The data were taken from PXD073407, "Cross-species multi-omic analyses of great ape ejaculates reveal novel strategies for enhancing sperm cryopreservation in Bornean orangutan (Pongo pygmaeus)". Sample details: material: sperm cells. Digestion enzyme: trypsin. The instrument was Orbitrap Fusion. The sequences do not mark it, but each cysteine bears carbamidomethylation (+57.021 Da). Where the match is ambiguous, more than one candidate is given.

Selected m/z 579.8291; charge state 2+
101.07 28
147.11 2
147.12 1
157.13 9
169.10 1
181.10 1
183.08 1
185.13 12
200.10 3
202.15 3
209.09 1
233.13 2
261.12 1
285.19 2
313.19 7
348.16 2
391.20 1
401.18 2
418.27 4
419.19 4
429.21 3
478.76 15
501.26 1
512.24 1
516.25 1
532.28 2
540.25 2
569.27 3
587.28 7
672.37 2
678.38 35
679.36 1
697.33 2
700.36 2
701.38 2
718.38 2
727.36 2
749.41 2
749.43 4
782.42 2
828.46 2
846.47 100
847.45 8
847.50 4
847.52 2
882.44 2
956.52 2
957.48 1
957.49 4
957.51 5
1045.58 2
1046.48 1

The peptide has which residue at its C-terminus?
The residue is lysine (K).

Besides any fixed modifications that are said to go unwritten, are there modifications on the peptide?
Negative.

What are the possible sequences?
LAQPAPYSAIK (prob. 99%)

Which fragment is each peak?
ion	m/z
y4	418.27
y6 +PY	678.38
y7 +A	749.43
y8 +P	846.47
y10 +AQ	1045.58
b2 +LA	185.13
b3 +Q	313.19
y8-H2O	828.46
y9-H2O	956.52
y9-NH3	957.51
y9-H2O 2+	478.76
b9-NH3	882.44
a2	157.13
a3	285.19
int PA	169.10
int AQ	200.10
int PY	261.12
int PYS	348.16
int APYS	419.19
int PAPYS	516.25
int PYSAI	532.28
int PAPYSA	587.28
Q immonium	101.07

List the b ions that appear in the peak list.
b2 and b3.

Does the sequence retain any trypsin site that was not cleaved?
No missed cleavages.